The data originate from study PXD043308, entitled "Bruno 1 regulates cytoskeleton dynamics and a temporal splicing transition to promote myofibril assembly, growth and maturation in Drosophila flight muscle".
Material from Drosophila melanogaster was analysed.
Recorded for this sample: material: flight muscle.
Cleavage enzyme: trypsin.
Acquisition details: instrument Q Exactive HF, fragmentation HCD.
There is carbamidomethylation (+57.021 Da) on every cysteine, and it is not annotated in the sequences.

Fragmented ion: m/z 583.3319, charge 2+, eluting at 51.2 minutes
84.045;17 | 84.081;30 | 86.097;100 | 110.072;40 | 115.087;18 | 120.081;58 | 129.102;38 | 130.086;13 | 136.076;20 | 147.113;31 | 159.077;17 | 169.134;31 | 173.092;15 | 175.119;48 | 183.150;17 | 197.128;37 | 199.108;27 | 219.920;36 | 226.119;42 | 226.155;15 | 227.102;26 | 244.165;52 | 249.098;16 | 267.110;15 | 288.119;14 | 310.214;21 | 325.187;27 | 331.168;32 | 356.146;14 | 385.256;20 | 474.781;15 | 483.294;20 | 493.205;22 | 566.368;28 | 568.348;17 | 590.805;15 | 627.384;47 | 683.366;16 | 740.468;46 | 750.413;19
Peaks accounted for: {"175.119": "y1", "385.256": "y3", "627.384": "y5", "740.468": "y6", "483.294": "y8++", "474.781": "y8-NH3++", "173.092": "a2", "84.045": "E-H2O immonium", "86.097": "L/I immonium"}
Candidates:
- EAPQILEPLR - 98%
Cleavages seen: 5 of 9
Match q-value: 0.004